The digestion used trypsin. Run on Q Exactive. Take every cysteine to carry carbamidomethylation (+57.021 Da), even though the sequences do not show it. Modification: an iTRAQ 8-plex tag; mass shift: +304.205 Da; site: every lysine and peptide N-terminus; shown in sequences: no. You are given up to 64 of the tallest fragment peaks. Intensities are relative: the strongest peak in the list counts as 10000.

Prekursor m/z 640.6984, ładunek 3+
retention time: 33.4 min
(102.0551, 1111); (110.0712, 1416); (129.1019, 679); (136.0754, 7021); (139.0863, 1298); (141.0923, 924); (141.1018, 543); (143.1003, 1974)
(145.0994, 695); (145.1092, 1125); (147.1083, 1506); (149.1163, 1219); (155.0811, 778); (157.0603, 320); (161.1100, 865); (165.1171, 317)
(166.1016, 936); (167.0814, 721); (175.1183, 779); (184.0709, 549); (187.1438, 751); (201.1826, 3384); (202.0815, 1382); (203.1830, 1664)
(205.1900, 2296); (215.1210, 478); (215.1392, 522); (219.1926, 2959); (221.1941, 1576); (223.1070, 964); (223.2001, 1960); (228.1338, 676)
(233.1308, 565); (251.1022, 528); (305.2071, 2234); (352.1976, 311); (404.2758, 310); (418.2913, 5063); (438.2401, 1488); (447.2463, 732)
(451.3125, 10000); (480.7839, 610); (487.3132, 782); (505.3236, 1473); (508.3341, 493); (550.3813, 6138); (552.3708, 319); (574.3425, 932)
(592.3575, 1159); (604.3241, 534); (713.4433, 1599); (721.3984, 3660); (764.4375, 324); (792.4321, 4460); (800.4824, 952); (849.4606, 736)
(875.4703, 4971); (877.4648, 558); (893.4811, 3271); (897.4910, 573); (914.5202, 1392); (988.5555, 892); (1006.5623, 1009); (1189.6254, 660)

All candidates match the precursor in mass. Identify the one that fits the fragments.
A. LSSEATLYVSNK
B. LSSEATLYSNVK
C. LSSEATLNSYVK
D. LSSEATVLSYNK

Candidate C: LSSEATLNSYVK.

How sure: 0.99
What each peak is:
* 102.0551 = imm. E
* 136.0754 = imm. Y
* 184.0709 = internal NS-18
* 187.1438 = internal TL-28
* 202.0815 = internal NS
* 215.1392 = internal TL
* 223.1070 = internal SY-28
* 228.1338 = internal LN
* 251.1022 = internal SY
* 305.2071 = intact tag
* 418.2913 = b1
* 451.3125 = y1
* 487.3132 = b2-18
* 505.3236 = b2
* 550.3813 = y2
* 574.3425 = b3-18
* 592.3575 = b3
* 713.4433 = y3
* 721.3984 = b4
* 764.4375 = a5
* 792.4321 = b5
* 800.4824 = y4
* 875.4703 = b6-18
* 893.4811 = b6
* 897.4910 = y5-17
* 914.5202 = y5
* 988.5555 = b7-18
* 1006.5623 = b7
* 1189.6254 = b9-18